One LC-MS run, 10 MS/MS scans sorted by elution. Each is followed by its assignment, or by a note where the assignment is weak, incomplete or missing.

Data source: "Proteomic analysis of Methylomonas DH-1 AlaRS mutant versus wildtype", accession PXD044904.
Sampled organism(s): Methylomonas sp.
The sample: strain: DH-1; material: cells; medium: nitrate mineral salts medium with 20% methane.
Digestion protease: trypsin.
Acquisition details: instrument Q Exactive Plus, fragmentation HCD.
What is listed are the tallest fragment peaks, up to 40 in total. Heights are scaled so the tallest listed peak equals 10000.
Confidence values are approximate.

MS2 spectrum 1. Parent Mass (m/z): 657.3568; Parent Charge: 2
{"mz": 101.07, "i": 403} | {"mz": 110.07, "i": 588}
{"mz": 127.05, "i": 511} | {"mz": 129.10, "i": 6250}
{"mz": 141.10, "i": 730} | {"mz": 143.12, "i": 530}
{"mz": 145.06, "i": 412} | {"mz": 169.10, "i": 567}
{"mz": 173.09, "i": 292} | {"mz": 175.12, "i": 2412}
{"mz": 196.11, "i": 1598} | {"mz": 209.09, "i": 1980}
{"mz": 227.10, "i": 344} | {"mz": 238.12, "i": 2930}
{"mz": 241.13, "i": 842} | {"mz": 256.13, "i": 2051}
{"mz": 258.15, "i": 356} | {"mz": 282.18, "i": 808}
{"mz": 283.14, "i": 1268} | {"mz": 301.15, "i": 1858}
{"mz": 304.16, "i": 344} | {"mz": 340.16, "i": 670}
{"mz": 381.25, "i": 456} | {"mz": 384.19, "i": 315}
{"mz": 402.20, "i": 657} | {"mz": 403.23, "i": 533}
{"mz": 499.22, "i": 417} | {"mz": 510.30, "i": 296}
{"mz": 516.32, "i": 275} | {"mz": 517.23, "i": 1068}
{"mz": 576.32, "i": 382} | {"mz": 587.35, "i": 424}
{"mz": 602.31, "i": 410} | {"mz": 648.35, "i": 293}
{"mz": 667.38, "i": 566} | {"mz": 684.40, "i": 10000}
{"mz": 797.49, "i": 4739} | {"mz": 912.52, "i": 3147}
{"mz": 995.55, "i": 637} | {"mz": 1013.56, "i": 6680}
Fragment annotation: 684.40: y6 | 1013.56: y9 | 797.49: y7 | 912.52: y8 | 175.12: y1 | 301.15: b2 | 283.14: b2-H2O | 517.23: b4 | 282.18: IPA internal | 141.10: PA-CO internal | 402.20: b3 | 995.55: y9-H2O | 169.10: PA internal | 667.38: y6-NH3 | 403.23: y3 | 381.25: PAIV internal | 587.35: y5 | 499.22: b4-H2O | 145.06: a1 | 304.16: y2 | 384.19: b3-H2O | 510.30: PAIVE internal | 648.35: prec-H2O++ | 516.32: y4
Possible sequences:
  [+57.0215]-DKTDIPAIVER (uncertain, 50%)
  [+57.0215]-DKTDIPALVER (outside chance, 20%)
  another sequence or form (outside chance, 30%)
The I/L forms fit the peaks equally well.
Observed mass: 1312.699 Da

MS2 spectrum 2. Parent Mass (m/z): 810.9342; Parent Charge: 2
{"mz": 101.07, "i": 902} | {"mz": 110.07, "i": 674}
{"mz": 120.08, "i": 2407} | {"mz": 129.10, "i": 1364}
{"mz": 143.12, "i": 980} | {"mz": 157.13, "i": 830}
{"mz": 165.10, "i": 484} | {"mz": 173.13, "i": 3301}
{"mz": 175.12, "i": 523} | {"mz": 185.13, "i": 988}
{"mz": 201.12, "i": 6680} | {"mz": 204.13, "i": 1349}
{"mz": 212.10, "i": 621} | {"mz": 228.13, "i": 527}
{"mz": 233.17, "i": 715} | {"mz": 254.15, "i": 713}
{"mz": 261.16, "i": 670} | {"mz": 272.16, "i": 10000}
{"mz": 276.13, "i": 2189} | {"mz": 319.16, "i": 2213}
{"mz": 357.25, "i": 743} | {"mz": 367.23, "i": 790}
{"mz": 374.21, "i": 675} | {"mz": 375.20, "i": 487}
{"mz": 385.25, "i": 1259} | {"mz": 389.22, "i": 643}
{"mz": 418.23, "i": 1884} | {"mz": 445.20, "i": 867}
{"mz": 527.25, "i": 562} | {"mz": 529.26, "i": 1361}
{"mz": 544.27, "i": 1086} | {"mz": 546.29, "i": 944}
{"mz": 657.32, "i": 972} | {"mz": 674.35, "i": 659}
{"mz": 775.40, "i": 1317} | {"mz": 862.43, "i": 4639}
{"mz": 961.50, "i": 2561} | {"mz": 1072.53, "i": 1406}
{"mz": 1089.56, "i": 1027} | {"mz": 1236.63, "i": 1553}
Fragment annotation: 272.16: b3 | 201.12: b2 | 862.43: y7 | 173.13: a2 | 961.50: y8 | 120.08: immonium F | 319.16: y2 | 276.13: FQ internal | 418.23: y3 | 1236.63: y10 | 1072.53: y9-NH3 | 129.10: y1-H2O | 529.26: y4-NH3 | 775.40: y6 | 385.25: b4 | 1089.56: y9 | 185.13: LA internal | 657.32: y5-NH3 | 546.29: y4 | 101.07: immonium Q | 445.20: STQQ internal | 157.13: LA-CO internal | 367.23: b4-H2O | 357.25: a4 | 233.17: LF-CO internal | 254.15: b3-H2O | 261.16: LF internal | 674.35: y5 | 389.22: LFQ internal | 228.13: QV internal
Possible sequences:
  SLALFQVSTQQVD[+57.0215]K (uncertain, 50%)
  SLALFQVSTQQVDK[+57.0215] (outside chance, 25%)
  another sequence or form (outside chance, 25%)
The site of the modification is ambiguous.
Observed mass: 1619.854 Da

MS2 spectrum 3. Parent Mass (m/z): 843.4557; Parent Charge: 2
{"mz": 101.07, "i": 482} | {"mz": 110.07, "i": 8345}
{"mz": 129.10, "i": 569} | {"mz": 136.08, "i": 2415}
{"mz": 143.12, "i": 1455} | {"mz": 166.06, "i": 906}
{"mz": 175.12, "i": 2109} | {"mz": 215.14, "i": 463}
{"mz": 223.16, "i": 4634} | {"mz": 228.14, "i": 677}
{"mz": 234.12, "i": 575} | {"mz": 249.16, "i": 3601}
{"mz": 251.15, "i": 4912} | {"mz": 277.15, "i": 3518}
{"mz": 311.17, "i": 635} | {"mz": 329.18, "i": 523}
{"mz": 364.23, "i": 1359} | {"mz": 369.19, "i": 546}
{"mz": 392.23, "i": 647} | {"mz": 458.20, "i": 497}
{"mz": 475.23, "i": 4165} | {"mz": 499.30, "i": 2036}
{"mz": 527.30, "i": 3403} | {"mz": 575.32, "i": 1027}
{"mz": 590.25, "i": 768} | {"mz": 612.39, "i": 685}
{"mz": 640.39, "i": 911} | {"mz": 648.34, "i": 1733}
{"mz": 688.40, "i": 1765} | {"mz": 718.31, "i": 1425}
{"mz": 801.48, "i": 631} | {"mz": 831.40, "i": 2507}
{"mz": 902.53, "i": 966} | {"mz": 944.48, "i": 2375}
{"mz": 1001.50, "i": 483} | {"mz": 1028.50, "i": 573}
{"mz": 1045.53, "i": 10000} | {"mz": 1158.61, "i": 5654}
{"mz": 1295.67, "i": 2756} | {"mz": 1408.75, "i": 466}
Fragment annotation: 1045.53: y9 | 110.07: immonium H | 1158.61: y10 | 251.15: IH internal | 223.16: IH-CO internal | 475.23: y4 | 249.16: a2 | 277.15: b2 | 527.30: b4 | 1295.67: y11 | 831.40: y7 | 136.08: immonium Y | 944.48: y8 | 175.12: y1 | 499.30: a4 | 648.34: y11++ | 718.31: y6 | 364.23: LIH internal | 640.39: b5 | 590.25: y5 | 612.39: a5 | 1028.50: y9-NH3 | 458.20: y4-NH3 | 101.07: immonium Q | 1408.75: y12 | 215.14: IT internal
Possible sequences:
  YLIHITLLQDNGER as its M+1 isotope (secure, 99%)
PTMs: none
Calculated monoisotopic mass: 1683.8944 Da
Bond coverage: 10 of 13
Observed mass: 1684.897 Da (M+1 peak)

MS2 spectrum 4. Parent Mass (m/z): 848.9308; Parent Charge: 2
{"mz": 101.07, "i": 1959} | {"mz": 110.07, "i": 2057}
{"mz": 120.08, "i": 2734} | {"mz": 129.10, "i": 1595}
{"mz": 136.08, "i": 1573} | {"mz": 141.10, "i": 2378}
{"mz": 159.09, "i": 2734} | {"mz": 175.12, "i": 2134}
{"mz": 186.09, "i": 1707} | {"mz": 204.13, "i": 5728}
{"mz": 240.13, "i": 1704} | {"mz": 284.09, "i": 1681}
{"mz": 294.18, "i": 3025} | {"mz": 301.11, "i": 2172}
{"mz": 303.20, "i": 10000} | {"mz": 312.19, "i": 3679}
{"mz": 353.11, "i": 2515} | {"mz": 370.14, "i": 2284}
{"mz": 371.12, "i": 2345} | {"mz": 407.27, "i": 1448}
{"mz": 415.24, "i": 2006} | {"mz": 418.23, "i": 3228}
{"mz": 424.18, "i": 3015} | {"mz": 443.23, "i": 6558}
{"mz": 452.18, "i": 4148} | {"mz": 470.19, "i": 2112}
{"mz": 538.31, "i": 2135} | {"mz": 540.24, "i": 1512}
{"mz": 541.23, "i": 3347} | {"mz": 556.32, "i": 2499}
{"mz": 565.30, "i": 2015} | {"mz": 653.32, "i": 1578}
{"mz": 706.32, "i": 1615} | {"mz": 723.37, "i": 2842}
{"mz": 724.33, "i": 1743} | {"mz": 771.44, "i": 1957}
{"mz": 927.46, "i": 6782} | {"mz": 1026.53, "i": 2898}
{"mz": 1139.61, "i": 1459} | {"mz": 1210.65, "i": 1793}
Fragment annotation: none made
Possible sequences: no peptide assigned
Observed mass: 1695.847 Da

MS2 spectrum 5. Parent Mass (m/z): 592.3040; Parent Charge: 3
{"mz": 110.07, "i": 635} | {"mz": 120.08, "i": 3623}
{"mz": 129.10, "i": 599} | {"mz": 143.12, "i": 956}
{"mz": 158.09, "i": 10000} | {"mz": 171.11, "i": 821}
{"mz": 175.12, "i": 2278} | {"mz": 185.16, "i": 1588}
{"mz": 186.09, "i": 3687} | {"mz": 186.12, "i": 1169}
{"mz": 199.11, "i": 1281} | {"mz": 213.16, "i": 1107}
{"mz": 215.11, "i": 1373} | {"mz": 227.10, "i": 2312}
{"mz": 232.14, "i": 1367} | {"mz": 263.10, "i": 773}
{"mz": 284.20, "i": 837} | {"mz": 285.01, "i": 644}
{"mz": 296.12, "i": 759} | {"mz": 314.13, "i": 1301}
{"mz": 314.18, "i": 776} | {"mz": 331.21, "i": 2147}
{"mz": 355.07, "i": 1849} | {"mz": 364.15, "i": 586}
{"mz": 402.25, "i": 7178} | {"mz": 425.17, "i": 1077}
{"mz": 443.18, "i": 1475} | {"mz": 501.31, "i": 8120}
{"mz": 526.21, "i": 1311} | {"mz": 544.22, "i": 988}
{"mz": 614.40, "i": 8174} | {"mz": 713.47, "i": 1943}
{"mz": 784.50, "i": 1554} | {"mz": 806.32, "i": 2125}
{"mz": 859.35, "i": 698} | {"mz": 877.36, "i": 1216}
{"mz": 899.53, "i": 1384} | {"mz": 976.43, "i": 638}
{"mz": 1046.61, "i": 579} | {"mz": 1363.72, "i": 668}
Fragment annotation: 158.09: a2 | 614.40: y6 | 501.31: y5 | 402.25: y4 | 186.09: b2 | 120.08: immonium F | 227.10: PE internal | 175.12: y1 | 331.21: y3 | 713.47: y7 | 185.16: VL-CO internal | 784.50: y8 | 443.18: PESE internal | 899.53: y9 | 215.11: y2-NH3 | 232.14: y2 | 314.13: PES internal | 199.11: PE-CO internal | 213.16: VL internal | 544.22: PESET internal | 143.12: AV-CO internal | 284.20: AVL internal | 171.11: AV internal | 314.18: y3-NH3 | 263.10: FD internal | 296.12: PES-H2O internal | 1363.72: y13 | 364.15: TFD internal | 1046.61: y10
Possible sequences:
  [+57.0215]-GAPESETFDAVLVAVGR (favoured, 70%)
  another sequence or form (outside chance, 30%)
Observed mass: 1773.890 Da

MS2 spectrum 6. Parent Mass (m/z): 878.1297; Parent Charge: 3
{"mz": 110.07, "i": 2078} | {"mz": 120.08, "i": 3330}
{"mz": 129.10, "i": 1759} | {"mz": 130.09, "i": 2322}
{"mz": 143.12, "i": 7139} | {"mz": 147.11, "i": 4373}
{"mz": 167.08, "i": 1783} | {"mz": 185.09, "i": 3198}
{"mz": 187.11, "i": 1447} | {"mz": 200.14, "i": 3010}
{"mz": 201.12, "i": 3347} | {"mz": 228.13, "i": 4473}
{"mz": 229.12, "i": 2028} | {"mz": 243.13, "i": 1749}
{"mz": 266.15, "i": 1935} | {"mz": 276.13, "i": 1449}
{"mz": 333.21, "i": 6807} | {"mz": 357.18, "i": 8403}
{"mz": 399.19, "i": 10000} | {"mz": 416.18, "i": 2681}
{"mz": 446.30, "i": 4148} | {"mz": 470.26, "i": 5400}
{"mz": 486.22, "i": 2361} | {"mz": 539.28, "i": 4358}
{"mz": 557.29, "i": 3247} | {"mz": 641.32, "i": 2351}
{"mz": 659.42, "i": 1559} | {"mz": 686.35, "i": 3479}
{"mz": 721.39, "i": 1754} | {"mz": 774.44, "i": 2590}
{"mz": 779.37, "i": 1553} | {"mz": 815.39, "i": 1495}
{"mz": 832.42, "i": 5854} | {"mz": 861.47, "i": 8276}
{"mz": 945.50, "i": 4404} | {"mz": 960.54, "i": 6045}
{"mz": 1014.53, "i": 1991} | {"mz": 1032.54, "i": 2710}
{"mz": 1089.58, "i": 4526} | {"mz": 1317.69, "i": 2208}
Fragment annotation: 399.19: PSVD internal | 357.18: b3 | 861.47: y8 | 143.12: a1 | 333.21: y3 | 960.54: y9 | 832.42: b7 | 470.26: b4 | 1089.58: y10 | 228.13: b2 | 945.50: b8 | 147.11: y1 | 539.28: b5-H2O | 446.30: y4 | 686.35: b6-H2O | 201.12: LS internal | 120.08: immonium F | 557.29: b5 | 185.09: SP internal | 200.14: a2 | 1032.54: b9 | 416.18: VSDN internal | 774.44: y7 | 641.32: PSVDLE internal | 130.09: y1-NH3 | 1317.69: y12 | 229.12: DL internal | 1014.53: b9-H2O | 167.08: SP-H2O internal | 129.10: y1-H2O | 243.13: EL internal | 815.39: b7-NH3 | 276.13: FQ internal | 187.11: SV internal
Possible sequences:
  [+57.0215]-LGELSFQLSPSVDLEVSDNVISVK (favoured, 70%)
  another sequence or form (outside chance, 30%)
Observed mass: 2631.367 Da

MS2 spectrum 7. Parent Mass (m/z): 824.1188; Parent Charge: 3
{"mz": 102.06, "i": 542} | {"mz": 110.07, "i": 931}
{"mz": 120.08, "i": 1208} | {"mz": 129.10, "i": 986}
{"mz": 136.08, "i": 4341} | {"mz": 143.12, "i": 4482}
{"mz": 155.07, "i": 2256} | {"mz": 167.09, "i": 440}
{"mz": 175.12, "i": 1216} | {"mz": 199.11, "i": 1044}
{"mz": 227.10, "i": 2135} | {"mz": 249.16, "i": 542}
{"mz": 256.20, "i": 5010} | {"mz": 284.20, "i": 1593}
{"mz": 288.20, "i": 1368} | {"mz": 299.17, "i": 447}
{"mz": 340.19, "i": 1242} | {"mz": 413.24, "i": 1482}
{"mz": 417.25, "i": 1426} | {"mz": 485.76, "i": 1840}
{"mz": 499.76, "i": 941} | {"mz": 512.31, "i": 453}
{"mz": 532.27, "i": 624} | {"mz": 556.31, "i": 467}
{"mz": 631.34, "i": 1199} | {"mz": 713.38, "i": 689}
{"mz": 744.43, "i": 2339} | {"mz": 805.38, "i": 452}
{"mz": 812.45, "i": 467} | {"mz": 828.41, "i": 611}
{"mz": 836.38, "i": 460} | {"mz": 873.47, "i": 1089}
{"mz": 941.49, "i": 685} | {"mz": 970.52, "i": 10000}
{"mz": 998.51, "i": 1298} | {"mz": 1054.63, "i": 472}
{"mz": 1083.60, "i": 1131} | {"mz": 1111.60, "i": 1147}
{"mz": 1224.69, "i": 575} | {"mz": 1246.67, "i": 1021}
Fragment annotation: 970.52: y8 | 256.20: a2 | 143.12: a1 | 136.08: immonium Y | 744.43: y6 | 227.10: PE internal | 485.76: y8++ | 284.20: b2 | 413.24: b3 | 417.25: y3 | 288.20: y2 | 998.51: b8 | 340.19: LPE internal | 175.12: y1 | 631.34: y5 | 1111.60: b9 | 1083.60: y9 | 873.47: y7 | 199.11: PE-CO internal | 1246.67: y10 | 499.76: b8++ | 532.27: y4 | 1224.69: b10 | 102.06: immonium E | 556.31: b9++ | 512.31: b4
Possible sequences:
  [+57.0215]-LIEVDKQDLLYLPEIVDEIR (favoured, 75%)
  another sequence or form (outside chance, 25%)
Observed mass: 2469.335 Da

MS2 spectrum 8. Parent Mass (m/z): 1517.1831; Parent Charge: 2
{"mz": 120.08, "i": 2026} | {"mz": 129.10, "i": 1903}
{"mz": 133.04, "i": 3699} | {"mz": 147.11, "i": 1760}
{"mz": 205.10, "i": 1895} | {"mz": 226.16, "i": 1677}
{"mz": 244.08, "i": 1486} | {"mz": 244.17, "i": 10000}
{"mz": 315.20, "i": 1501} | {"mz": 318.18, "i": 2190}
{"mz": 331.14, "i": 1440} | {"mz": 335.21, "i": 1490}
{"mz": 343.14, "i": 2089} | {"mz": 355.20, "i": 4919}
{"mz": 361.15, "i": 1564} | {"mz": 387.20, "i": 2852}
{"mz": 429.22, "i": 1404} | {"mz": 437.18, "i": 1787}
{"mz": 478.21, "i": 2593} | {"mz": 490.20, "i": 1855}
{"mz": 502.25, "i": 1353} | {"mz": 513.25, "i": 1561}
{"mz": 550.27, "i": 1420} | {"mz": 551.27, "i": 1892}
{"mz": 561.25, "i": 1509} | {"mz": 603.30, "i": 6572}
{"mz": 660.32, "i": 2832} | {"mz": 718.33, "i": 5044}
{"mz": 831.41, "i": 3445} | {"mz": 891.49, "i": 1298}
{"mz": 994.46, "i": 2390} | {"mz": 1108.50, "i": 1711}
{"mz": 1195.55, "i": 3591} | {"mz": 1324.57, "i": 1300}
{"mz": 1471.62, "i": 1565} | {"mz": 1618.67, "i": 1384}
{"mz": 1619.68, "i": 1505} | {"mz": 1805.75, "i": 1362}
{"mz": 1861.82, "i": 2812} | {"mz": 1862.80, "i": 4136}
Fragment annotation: 244.17: y2 | 603.30: y5 | 718.33: y6 | 355.20: y3-H2O | 133.04: immonium C(cam) | 1195.55: y10 | 831.41: y7 | 660.32: b6-H2O | 1861.82: y16 | 478.21: b4 | 994.46: y8 | 318.18: b3 | 343.14: C[+57.0215]TV-H2O internal | 120.08: immonium F | 129.10: y1-H2O | 205.10: b2 | 490.20: C[+57.0215]TVE internal | 147.11: y1 | 1108.50: y9 | 226.16: y2-H2O | 361.15: C[+57.0215]TV internal | 561.25: b5-H2O | 331.14: GLC[+57.0215] internal | 502.25: y4
Possible sequences:
  FGLC[+57.0215]TVESYIGGEFFESNYLDTEEPK as its M+2 isotope (secure, 99%)
PTMs: carbamidomethylation on C4
Calculated monoisotopic mass: 3030.3481 Da
Bond coverage: 13 of 25
Observed mass: 3032.352 Da (M+2 peak)

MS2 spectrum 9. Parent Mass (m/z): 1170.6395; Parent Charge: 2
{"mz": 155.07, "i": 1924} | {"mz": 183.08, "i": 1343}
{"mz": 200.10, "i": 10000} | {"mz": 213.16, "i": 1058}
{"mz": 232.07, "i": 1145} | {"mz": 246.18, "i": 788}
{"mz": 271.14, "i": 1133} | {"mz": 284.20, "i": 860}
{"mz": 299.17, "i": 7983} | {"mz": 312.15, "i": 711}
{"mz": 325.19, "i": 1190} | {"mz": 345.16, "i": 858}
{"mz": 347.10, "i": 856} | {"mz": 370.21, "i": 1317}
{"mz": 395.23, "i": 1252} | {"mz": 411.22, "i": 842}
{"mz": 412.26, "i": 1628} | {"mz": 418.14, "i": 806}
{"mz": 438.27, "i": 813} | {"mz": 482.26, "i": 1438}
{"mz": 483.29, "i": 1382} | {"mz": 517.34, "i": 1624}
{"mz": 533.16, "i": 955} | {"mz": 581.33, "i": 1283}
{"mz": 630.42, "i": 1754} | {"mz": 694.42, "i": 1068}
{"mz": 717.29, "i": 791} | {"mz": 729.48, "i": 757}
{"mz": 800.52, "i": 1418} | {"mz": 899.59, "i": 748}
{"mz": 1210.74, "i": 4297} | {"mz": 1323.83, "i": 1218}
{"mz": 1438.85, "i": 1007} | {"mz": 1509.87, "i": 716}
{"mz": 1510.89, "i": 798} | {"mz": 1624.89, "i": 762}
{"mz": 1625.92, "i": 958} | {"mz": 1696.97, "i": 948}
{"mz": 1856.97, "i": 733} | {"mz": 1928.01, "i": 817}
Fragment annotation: 200.10: b2 | 299.17: b3 | 1210.74: y12 | 630.42: y6 | 412.26: b4 | 517.34: y5 | 482.26: PDVVA internal | 800.52: y8 | 483.29: b5 | 183.08: b2-NH3 | 581.33: PDVVAV internal | 395.23: b4-NH3 | 1323.83: y13 | 232.07: AC[+57.0215] internal | 213.16: VL internal | 1438.85: y14 | 284.20: VLA internal | 345.16: LAC[+57.0215] internal | 347.10: C[+57.0215]AD internal | 411.22: PDVV internal | 418.14: AC[+57.0215]AD internal | 1510.89: y15 isotope | 246.18: y2 | 729.48: y7 | 899.59: y9 | 1509.87: y15 | 312.15: PDV internal
Possible sequences:
  AQVLAC[+57.0215]ADADLPDVVAVLSALVK as its M+2 isotope (secure, 99%)
PTMs: carbamidomethylation on C6
Calculated monoisotopic mass: 2337.2614 Da
Bond coverage: 14 of 22
Observed mass: 2339.264 Da (M+2 peak)

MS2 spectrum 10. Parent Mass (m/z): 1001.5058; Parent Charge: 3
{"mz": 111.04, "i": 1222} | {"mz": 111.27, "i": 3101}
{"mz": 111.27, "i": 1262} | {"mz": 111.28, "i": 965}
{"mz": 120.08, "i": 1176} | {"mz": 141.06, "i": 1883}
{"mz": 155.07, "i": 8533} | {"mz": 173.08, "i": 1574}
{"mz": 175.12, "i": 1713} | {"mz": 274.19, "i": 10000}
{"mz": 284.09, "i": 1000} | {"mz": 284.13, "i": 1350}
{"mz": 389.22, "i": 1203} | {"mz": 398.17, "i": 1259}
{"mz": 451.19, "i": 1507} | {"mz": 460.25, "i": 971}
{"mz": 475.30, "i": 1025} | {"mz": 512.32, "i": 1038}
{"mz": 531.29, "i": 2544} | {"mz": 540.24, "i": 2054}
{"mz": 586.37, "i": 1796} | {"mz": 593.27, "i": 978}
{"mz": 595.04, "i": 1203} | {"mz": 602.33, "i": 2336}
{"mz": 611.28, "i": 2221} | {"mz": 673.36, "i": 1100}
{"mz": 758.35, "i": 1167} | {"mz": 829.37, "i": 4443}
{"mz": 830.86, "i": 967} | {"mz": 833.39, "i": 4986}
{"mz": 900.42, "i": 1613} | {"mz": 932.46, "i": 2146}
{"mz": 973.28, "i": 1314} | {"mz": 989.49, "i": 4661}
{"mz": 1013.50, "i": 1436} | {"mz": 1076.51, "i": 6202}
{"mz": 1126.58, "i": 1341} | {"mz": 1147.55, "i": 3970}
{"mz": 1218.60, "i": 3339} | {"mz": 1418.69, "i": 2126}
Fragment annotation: 274.19: y2 | 1076.51: y11 | 833.39: y8 | 989.49: y10 | 1147.55: y12 | 1218.60: y13 | 531.29: y5 | 602.33: y6 | 611.28: b8 | 932.46: y9 | 540.24: b7 | 175.12: y1 | 900.42: b11 | 451.19: b6-H2O | 1013.50: b12 | 284.13: PAD internal | 1126.58: b13 | 398.17: b5 | 389.22: y3 | 120.08: immonium F | 758.35: b9 | 673.36: y7 | 593.27: b8-H2O | 460.25: y4
Possible sequences:
  GGPADAAAFAALLEQSLSLAASGVC[+57.0215]AAAADVR as its M+1 isotope (secure, 98%)
PTMs: carbamidomethylation on C25
Calculated monoisotopic mass: 3000.4975 Da
Bond coverage: 20 of 31
Observed mass: 3001.496 Da (M+1 peak)